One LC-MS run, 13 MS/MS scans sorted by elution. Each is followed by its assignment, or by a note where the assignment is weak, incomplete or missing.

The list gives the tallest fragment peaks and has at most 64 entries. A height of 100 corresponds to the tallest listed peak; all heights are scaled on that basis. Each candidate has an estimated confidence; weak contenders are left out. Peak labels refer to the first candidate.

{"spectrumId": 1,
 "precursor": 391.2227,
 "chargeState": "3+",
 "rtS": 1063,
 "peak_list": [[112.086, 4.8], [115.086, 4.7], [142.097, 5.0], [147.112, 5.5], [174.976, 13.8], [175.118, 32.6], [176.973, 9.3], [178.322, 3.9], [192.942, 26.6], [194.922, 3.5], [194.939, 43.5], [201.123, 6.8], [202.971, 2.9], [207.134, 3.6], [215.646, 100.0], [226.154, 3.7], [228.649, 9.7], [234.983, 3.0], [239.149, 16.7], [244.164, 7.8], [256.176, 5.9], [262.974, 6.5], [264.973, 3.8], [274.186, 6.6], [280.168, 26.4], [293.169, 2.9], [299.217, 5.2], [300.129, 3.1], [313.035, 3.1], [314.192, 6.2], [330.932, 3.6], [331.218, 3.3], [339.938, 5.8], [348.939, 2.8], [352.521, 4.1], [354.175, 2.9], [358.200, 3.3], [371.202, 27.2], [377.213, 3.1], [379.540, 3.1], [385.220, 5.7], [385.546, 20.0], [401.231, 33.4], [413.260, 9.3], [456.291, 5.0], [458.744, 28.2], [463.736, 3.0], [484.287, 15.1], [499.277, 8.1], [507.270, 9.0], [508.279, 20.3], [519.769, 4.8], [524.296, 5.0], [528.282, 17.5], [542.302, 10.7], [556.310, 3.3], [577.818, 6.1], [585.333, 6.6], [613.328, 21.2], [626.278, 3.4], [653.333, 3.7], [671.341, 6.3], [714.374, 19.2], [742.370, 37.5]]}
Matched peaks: 112.086 (immonium R-NH3), 175.118 (y1), 207.134 (y3-NH3^2+), 215.646 (y3^2+), 239.149 (b2-NH3), 256.176 (b2), 280.168 (y4^2+), 314.192 (y2-NH3), 331.218 (y2), 354.175 (b3-NH3), 358.200 (y8^3+), 371.202 (b3), 385.220 (precursor-H2O^3+), 385.546 (precursor-NH3^3+), 401.231 (y6^2+), 413.260 (y3-NH3), 456.291 (a4), 458.744 (y7^2+), 484.287 (b4), 499.277 (b8^2+), 528.282 (y8-NH3^2+), 542.302 (y4-NH3), 585.333 (a5), 613.328 (b5), 671.341 (y5-NH3), 714.374 (a6), 742.370 (b6)
Interpretation: VRDIEEVRR
Confidence: fairly high
Lower-ranked matches: none
Mass error: -0.6 ppm
Cleavages seen: 8 of 8
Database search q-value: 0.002

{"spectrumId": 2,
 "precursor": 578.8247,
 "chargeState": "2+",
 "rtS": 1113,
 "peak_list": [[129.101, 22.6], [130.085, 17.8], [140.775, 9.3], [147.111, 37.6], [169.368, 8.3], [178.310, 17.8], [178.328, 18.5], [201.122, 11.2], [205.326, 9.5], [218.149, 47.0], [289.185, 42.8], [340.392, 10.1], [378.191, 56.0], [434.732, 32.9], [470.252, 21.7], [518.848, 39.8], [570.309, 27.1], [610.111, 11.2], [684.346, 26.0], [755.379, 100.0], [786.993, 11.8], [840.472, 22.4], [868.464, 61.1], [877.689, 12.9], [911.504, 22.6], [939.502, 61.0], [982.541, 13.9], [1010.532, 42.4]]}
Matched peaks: 129.101 (y1-H2O), 130.085 (y1-NH3), 147.111 (y1), 201.122 (y2-NH3), 218.149 (y2), 289.185 (y3), 378.191 (b9^2+), 434.732 (b10^2+), 470.252 (b11^2+), 570.309 (precursor-NH3^2+), 684.346 (b8), 755.379 (b9), 868.464 (b10), 911.504 (a11), 939.502 (b11), 982.541 (a12), 1010.532 (b12)
Interpretation: RGGSGTPAAIAAK
Confidence: fairly high
Lower-ranked matches: none
Mass error: -1.0 ppm
Cleavages seen: 5 of 12
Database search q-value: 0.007

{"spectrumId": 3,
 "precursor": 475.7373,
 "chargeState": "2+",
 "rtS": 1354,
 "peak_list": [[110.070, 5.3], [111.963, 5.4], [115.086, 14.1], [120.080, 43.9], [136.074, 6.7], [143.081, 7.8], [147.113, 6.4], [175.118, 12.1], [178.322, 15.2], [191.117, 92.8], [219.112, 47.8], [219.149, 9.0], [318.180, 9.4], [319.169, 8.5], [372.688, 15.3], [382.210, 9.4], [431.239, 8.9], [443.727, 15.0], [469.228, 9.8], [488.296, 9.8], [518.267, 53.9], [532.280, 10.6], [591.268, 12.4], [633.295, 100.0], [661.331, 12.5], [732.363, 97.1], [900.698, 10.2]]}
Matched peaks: 120.080 (immonium F), 175.118 (y1), 191.117 (a2), 219.112 (b2), 318.180 (b3), 431.239 (y4), 518.267 (y5), 633.295 (y6), 732.363 (y7)
Interpretation: AFVDSGAQR
Confidence: fairly high
Lower-ranked matches: none
Mass error: -1.8 ppm
Cleavages seen: 5 of 8
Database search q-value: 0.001

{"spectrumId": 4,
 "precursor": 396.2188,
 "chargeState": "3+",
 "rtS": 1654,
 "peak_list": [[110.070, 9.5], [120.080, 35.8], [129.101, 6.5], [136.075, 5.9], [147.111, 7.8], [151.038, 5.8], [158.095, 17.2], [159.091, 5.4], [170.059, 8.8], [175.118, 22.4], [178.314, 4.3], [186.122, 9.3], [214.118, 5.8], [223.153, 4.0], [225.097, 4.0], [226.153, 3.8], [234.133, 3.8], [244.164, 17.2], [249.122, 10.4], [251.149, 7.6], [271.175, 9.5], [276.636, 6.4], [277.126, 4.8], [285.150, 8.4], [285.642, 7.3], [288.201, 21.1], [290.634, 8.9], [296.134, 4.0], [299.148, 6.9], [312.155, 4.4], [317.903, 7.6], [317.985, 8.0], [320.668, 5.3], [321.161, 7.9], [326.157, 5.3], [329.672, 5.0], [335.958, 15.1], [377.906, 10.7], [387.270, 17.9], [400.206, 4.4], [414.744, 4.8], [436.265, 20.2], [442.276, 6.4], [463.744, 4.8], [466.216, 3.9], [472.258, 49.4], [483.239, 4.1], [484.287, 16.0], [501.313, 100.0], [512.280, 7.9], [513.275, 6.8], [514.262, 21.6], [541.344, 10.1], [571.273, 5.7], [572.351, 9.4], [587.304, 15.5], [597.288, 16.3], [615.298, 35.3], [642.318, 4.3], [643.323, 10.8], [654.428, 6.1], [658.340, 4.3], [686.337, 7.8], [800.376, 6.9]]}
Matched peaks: 158.095 (y1-NH3), 175.118 (y1), 271.175 (y2-NH3), 288.201 (y2), 387.270 (y3), 484.287 (y4-NH3), 501.313 (y4), 572.351 (y5), 587.304 (a6), 597.288 (b6-H2O), 615.298 (b6), 658.340 (a7), 686.337 (b7), 800.376 (b8)
Interpretation: SVEGLEANVLR
Confidence: medium
Lower-ranked matches: none

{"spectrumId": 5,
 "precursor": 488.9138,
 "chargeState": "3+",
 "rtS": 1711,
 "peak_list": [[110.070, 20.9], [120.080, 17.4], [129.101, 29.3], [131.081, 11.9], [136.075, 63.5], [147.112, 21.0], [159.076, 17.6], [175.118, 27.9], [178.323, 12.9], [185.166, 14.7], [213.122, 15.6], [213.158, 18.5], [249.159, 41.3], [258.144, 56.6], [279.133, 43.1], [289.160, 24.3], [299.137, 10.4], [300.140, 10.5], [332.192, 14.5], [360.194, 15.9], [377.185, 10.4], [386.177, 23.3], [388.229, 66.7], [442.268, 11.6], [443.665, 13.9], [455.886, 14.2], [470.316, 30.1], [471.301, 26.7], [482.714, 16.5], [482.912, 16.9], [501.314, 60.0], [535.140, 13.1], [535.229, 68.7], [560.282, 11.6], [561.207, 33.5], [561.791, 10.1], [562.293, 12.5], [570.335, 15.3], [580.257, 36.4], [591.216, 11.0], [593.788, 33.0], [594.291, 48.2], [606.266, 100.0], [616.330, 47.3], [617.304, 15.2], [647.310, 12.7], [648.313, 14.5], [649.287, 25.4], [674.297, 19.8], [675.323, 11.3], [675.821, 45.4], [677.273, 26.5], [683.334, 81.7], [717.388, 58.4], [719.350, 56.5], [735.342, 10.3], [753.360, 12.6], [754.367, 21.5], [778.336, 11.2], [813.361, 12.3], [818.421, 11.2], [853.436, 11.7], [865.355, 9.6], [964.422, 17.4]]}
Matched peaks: none made
Interpretation: not identified

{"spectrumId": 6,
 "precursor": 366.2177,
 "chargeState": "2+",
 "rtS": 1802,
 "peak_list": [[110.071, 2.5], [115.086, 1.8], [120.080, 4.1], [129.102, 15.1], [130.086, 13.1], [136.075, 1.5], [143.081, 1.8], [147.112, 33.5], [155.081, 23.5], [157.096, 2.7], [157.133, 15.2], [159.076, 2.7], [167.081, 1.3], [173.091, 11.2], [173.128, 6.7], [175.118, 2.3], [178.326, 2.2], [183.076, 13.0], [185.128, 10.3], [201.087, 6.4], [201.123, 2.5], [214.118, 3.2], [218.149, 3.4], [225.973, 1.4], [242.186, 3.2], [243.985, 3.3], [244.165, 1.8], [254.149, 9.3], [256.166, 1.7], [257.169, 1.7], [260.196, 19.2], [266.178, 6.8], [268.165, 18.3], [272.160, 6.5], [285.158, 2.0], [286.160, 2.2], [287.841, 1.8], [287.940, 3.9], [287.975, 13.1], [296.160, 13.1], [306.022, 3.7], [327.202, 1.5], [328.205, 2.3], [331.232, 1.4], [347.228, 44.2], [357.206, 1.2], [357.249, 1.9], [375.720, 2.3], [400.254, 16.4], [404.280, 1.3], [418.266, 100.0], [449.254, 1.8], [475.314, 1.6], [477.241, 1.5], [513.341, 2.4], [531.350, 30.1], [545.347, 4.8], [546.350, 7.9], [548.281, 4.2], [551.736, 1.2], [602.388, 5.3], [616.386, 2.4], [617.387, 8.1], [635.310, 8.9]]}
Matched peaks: 129.102 (y1-H2O), 130.086 (y1-NH3), 147.112 (y1), 157.133 (int(AI-CO)), 159.076 (int(AS)), 173.091 (a2), 183.076 (b2-H2O), 185.128 (int(AI)), 201.087 (b2), 201.123 (y4-NH3^2+), 242.186 (y2-H2O), 254.149 (int(IAS-H2O)), 256.166 (int(AIA)), 260.196 (y2), 266.178 (y5^2+), 272.160 (int(IAS)), 296.160 (b3-H2O), 347.228 (y3), 400.254 (y4-H2O), 418.266 (y4), 513.341 (y5-H2O), 531.350 (y5), 602.388 (y6)
Interpretation: EAIASLK
Confidence: low
Lower-ranked matches: EAIASIK (low)
These differ only by I and L, which have the same mass.

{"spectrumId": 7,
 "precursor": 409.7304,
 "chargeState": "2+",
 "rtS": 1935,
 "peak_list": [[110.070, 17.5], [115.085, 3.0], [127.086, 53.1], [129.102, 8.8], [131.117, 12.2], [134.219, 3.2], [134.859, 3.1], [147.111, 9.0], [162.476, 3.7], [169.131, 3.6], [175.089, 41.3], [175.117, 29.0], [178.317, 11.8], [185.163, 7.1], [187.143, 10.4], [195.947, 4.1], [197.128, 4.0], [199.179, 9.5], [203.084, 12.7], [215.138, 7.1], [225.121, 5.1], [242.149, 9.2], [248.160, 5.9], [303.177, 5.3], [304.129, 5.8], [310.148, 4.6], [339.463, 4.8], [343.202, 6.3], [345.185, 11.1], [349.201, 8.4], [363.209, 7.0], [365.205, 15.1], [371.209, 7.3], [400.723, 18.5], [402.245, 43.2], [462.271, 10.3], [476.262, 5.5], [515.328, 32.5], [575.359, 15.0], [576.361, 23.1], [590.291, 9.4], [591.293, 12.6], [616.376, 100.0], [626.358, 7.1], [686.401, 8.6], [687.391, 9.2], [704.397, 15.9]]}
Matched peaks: 175.089 (a2), 175.117 (y1), 187.143 (int(TL-CO)), 197.128 (int(TL-H2O)), 203.084 (b2), 215.138 (int(TL)), 303.177 (y2), 304.129 (b3), 365.205 (y6-H2O^2+), 400.723 (precursor-H2O^2+), 402.245 (y3), 515.328 (y4), 616.376 (y5)
Interpretation: AMTLVQR
Confidence: medium
Lower-ranked matches: none

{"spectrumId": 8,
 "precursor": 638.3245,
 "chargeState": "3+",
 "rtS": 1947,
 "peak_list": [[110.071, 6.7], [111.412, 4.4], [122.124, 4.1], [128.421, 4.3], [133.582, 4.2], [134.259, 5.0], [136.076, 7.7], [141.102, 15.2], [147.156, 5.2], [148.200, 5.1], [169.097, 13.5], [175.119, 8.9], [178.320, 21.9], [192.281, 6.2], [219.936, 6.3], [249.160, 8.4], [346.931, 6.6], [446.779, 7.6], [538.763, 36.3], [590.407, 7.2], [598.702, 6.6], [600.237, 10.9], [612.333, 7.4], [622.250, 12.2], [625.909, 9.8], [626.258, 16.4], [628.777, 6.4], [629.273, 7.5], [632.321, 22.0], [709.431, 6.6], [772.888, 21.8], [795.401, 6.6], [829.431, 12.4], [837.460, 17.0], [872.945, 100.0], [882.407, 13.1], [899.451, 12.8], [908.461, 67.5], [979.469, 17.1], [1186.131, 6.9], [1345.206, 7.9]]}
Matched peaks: none made
Interpretation: not identified

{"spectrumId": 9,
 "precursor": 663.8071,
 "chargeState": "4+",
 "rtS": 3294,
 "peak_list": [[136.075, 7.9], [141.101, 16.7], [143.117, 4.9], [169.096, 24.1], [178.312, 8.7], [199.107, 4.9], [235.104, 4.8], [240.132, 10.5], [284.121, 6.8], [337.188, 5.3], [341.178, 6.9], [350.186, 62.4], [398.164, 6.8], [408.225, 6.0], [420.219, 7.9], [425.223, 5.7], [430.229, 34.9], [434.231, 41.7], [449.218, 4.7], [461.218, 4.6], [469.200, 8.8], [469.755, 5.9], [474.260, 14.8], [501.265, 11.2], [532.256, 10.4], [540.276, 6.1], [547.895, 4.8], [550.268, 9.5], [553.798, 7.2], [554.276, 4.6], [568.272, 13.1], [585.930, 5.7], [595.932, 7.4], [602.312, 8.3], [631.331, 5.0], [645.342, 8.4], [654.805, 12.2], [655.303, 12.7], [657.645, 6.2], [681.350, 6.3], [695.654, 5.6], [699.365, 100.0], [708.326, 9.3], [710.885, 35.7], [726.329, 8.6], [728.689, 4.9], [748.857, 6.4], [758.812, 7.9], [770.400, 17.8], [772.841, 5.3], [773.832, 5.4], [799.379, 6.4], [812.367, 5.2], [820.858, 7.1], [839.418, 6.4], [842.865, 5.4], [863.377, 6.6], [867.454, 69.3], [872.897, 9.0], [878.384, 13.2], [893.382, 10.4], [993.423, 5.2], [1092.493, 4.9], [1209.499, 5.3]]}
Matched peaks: none made
Interpretation: unassigned

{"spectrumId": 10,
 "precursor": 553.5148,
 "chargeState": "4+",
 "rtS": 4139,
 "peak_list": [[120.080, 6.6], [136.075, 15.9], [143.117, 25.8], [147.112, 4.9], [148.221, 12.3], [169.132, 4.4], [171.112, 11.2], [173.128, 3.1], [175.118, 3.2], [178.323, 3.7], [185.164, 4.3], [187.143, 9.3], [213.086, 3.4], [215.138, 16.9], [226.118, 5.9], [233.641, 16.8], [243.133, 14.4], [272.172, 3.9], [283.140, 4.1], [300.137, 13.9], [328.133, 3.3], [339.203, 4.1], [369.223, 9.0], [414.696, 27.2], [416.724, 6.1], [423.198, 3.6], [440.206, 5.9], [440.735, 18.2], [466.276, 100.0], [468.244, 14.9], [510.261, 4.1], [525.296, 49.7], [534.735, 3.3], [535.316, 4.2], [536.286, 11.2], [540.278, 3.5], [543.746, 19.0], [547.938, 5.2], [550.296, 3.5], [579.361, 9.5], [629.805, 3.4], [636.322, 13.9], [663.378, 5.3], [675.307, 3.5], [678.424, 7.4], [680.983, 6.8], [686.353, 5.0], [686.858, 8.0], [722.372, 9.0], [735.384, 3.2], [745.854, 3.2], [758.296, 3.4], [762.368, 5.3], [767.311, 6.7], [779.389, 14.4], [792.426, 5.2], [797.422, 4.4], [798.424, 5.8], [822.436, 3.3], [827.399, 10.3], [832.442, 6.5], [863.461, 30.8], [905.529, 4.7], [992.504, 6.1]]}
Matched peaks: none made
Interpretation: no confident match

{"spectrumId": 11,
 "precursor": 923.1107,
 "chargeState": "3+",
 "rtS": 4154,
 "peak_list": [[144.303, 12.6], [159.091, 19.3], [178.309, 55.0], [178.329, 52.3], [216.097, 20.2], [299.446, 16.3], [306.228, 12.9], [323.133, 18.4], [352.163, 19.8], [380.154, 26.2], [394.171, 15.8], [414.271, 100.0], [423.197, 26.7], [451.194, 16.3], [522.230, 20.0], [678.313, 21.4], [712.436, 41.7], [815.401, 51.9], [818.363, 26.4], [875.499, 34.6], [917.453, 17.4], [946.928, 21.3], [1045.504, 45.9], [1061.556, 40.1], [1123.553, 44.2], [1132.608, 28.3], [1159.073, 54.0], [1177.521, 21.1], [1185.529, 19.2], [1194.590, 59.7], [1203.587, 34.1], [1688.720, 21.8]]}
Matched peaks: none made
Interpretation: unidentified

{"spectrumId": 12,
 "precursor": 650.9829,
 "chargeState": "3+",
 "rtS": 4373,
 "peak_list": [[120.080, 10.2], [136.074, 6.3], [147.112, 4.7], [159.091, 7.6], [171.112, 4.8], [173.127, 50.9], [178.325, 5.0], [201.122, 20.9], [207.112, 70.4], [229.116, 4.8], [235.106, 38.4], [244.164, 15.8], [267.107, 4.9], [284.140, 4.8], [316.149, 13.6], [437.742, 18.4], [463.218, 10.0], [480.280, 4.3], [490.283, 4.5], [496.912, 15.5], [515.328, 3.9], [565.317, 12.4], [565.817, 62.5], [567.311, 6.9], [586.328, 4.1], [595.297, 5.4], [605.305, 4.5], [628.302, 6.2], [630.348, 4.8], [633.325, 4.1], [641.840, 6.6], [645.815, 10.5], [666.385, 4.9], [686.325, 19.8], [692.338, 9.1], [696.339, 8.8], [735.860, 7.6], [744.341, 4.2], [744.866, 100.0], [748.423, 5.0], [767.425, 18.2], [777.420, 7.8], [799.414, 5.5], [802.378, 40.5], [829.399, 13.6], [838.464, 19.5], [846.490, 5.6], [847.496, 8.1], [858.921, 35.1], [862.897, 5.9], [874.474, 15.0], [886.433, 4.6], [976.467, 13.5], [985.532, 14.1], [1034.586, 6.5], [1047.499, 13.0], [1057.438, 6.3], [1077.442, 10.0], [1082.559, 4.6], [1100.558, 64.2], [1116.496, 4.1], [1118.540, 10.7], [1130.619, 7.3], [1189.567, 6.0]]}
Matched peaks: none made
Interpretation: unidentified

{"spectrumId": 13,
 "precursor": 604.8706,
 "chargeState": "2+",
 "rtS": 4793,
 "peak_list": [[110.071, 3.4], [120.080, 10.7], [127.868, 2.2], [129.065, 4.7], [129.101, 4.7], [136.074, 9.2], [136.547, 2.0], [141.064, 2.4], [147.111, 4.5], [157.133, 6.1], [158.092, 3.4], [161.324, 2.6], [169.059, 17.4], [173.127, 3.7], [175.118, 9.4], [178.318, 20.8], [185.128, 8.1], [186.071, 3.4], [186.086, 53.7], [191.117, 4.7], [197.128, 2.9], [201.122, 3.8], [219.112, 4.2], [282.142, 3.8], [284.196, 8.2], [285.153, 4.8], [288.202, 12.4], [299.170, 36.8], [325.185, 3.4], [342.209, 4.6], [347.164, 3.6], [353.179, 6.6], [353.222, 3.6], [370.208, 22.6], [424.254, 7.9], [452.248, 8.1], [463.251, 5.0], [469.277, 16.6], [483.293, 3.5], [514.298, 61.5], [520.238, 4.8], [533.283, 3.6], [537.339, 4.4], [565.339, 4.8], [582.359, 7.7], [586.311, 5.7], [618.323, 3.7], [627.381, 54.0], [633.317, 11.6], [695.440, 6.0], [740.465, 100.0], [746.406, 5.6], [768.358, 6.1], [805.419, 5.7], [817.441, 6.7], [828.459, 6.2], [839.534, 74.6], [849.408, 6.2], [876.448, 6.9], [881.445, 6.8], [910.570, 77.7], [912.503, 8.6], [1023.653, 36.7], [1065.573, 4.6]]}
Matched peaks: none made
Interpretation: none found

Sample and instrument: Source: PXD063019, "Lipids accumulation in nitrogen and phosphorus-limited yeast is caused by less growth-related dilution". Species listed for the study: Yarrowia lipolytica and Rhodotorula toruloides. Sample details: strain: IFO0880; material: cells; method: label-free data-dependent acquisition, Orbitrap Fusion Lumos. Enzymatic digestion was performed using trypsin. Peptides were fragmented with HCD.